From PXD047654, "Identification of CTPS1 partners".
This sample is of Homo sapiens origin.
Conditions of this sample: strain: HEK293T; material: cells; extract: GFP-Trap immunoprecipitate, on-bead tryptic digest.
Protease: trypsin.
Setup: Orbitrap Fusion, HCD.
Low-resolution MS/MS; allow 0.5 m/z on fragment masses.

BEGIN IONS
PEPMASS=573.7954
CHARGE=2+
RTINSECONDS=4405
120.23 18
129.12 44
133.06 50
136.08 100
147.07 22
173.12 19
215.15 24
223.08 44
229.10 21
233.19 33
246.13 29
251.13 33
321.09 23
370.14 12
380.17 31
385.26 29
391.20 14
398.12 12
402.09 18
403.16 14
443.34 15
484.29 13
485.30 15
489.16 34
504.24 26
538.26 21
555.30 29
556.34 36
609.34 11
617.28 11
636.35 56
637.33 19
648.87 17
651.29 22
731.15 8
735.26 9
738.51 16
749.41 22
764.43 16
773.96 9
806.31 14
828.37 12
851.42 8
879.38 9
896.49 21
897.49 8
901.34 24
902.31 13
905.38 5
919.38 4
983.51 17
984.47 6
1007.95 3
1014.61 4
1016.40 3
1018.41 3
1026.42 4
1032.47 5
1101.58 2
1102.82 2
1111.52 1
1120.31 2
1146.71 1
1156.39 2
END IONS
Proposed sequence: YSFLFKDLN
ID confidence: 0.99
Lower-ranked matches: nothing close
Modified residues: none; Formula: C56H79N11O15; Calculated mass: 1145.5757 Da; Explained intensity: 44%; Backbone bonds with an ion: 7 of 8; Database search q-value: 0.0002; Protein: Zinc finger CCCH domain-containing protein 7A (ZC3H7A, Q8IWR0); Residues: 963-971; Observed mass: 1145.576 Da; Order not shown by the fragments: K6-D7
Fragment annotation:
m/z 120.23: imm(F)
m/z 133.06: y1
m/z 223.08: a2
m/z 229.10: y2-NH3
m/z 233.19: b2-H2O
m/z 246.13: y2
m/z 251.13: b2
m/z 370.14: a3
m/z 380.17: b3-H2O
m/z 398.12: b3
m/z 489.16: y4
m/z 636.35: y5
m/z 637.33: y5 isotope
m/z 749.41: y6
m/z 896.49: y7
m/z 897.49: y7 isotope
m/z 901.34: b7
m/z 902.31: b7 isotope
m/z 983.51: y8
m/z 984.47: y8 isotope
m/z 1014.61: b8